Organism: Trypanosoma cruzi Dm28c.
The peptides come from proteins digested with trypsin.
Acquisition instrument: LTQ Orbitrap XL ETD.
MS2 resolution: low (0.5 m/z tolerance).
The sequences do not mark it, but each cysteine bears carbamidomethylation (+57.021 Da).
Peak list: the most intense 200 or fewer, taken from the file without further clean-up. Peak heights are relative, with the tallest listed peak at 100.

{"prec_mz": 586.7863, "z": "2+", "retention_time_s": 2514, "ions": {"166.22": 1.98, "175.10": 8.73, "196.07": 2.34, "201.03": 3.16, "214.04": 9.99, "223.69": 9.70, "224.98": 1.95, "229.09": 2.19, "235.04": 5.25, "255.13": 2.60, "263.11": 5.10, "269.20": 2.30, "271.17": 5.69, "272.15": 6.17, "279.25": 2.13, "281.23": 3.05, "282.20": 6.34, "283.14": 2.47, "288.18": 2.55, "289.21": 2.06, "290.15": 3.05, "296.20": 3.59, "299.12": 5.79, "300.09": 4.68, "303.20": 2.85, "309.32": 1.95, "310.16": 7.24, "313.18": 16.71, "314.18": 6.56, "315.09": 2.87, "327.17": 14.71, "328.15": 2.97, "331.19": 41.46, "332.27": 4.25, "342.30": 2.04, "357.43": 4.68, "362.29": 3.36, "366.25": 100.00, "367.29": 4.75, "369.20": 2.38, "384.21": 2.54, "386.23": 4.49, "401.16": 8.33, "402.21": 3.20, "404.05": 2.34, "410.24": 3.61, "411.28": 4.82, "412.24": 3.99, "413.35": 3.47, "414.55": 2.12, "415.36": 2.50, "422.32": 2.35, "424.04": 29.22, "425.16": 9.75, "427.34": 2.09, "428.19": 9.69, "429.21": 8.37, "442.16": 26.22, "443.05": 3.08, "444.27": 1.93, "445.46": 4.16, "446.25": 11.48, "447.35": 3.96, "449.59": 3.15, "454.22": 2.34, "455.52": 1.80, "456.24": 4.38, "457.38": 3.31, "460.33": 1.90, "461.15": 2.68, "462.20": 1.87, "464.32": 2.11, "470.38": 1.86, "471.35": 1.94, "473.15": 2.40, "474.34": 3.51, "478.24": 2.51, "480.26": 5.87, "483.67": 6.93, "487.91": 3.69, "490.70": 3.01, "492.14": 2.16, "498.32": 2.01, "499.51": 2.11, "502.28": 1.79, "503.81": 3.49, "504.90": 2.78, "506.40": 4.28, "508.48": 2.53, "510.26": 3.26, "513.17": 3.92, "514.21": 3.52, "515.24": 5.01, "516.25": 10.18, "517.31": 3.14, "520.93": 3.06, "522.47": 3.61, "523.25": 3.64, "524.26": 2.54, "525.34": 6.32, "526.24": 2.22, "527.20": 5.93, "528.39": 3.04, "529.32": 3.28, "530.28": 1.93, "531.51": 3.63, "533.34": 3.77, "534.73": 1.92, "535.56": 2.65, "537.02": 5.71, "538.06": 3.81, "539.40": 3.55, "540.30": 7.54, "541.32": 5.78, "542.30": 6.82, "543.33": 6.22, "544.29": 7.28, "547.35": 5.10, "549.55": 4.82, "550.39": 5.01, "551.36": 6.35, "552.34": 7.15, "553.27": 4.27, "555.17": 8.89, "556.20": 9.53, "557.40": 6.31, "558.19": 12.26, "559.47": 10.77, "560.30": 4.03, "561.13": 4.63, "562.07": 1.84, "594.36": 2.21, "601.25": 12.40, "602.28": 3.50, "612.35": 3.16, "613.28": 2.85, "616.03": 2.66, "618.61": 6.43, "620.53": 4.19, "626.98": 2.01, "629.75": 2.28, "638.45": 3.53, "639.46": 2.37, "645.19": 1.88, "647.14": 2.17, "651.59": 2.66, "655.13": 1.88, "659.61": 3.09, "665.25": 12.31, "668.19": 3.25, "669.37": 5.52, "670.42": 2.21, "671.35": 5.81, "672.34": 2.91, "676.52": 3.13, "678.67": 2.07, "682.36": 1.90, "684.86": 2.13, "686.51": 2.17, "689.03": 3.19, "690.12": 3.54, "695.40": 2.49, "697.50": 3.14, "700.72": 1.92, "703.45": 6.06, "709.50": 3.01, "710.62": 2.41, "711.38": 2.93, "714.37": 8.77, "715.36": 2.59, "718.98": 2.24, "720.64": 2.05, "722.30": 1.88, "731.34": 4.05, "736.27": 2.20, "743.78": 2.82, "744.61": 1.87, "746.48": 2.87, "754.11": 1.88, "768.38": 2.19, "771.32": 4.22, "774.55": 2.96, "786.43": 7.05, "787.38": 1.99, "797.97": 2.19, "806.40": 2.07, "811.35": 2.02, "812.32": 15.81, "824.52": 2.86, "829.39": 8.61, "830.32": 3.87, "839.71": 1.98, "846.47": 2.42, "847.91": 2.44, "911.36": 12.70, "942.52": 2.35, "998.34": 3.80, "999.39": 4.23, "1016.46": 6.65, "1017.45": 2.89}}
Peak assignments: 366.25 (y6++), 331.19 (y2), 424.04 (b4-H2O or y7++), 442.16 (b4), 313.18 (y2-H2O), 327.17 (b3), 601.25 (y5-NH3), 446.25 (y3), 516.25 (y9++), 214.04 (b2), 428.19 (y3-H2O), 555.17 (b5), 714.37 (y6-NH3), 175.10 (y1), 829.39 (y7-NH3), 310.16 (b3-NH3), 299.12 (a3), 731.34 (y6), 447.35 (y3 M+1), 830.32 (y7-NH3 M+1), 602.28 (y5-NH3 M+1), 612.35 (b6), 443.05 (b4 M+1), 715.36 (y6-NH3 M+1), 196.07 (b2-H2O)
Candidates:
1) (+27.99)-NALDLGDDRR 0.85
Calculated monoisotopic mass: 1171.5582 Da; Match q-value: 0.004; Stretches of unproven order: none